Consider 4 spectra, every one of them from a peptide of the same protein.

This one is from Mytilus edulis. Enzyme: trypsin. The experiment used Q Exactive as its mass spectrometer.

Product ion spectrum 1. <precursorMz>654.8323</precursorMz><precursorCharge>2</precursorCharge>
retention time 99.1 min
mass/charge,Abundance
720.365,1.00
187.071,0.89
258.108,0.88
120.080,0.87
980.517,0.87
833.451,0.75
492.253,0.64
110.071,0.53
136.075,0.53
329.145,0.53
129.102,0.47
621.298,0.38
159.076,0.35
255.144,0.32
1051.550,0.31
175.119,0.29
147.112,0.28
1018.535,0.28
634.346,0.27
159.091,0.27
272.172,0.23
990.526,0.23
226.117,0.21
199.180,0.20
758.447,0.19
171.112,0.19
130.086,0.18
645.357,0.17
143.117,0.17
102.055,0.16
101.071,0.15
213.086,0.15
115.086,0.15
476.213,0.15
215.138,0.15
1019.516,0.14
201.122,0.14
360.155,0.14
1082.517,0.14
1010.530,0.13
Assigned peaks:
  175.119 y1+
  272.172 y2+
  492.253 y4+
  621.298 y5+
  720.365 y6+
  833.451 y7+
  980.517 y8+
  1051.550 y9+
  187.071 b2+
  258.108 b3+
  329.145 b4+
  476.213 b5+
  255.144 y2-NH3+
  159.076 a2+
  102.055 imm. E
  120.080 imm. F
  136.075 imm. Y
Proposed sequence: DAAAFIVEGYPR, 99%

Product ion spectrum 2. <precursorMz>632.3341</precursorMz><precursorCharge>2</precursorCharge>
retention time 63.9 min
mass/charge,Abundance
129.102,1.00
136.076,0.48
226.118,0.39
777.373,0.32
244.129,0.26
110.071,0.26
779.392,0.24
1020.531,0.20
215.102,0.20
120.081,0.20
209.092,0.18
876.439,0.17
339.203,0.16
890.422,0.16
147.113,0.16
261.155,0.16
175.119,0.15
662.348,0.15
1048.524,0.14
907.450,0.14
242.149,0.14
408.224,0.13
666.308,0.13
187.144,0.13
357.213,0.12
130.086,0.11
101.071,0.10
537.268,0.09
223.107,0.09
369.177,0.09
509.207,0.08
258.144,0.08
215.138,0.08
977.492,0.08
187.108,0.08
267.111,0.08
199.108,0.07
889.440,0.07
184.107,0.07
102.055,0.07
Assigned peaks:
  147.113 y1+
  261.155 y2+
  408.224 y3+
  537.268 y4+
  666.308 y5+
  779.392 y6+
  907.450 y7+
  1020.531 y8+
  244.129 b2+
  357.213 b3+
  129.102 y1-H2O+
  130.086 y1-NH3+
  889.440 y7-H2O+
  890.422 y7-NH3+
  226.118 b2-H2O+
  339.203 b3-H2O+
  101.071 imm. Q
  102.055 imm. E
  120.081 imm. F
Proposed sequence: DKLQLEEFNK, 99%

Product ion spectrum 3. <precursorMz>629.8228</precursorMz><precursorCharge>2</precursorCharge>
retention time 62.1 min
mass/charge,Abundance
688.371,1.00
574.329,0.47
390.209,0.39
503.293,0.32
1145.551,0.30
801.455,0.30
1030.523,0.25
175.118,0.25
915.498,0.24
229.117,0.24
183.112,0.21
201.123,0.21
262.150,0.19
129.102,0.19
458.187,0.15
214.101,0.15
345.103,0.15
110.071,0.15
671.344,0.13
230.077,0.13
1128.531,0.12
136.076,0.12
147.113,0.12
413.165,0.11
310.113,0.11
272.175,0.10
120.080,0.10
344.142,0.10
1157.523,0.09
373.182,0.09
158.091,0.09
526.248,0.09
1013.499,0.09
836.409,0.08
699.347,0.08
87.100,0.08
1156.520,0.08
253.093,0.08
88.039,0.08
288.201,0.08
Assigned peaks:
  175.118 y1+
  262.150 y2+
  390.209 y3+
  503.293 y4+
  574.329 y5+
  688.371 y6+
  801.455 y7+
  915.498 y8+
  1030.523 y9+
  1145.551 y10+
  229.117 b2+
  344.142 b3+
  458.187 b4+
  158.091 y1-NH3+
  373.182 y3-NH3+
  671.344 y6-NH3+
  1013.499 y9-NH3+
  1128.531 y10-NH3+
  201.123 a2+
  230.077 internal DN
  345.103 internal DDN
  88.039 imm. D
Proposed sequence: IDDNLNAIQSR, 99%

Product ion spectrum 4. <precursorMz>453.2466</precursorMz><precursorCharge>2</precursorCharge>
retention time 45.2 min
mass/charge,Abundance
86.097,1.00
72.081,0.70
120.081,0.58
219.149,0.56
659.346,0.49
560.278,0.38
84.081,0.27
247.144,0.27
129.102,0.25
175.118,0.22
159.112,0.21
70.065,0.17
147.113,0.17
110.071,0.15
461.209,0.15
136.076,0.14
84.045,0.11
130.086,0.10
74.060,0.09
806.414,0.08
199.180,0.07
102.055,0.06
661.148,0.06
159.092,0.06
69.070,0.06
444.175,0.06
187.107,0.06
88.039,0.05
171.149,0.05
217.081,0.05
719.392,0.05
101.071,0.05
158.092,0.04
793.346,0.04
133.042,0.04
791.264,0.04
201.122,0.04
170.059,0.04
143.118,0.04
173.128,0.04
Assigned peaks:
  175.118 y1+
  461.209 y4+
  560.278 y5+
  659.346 y6+
  806.414 y7+
  247.144 b2+
  158.092 y1-NH3+
  219.149 a2+
  72.081 imm. V
  88.039 imm. D
  120.081 imm. F
Proposed sequence: VFVVNGDR, 99%

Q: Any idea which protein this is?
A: Adk (MEDL_29459, A0A8S3S612).

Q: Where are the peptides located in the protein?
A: VFVVNGDR (327-334), DAAAFIVEGYPR (503-514), DKLQLEEFNK (515-524), IDDNLNAIQSR (556-566).

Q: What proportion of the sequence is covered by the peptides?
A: The peptides include 41 of the 845 residues of the protein (5%).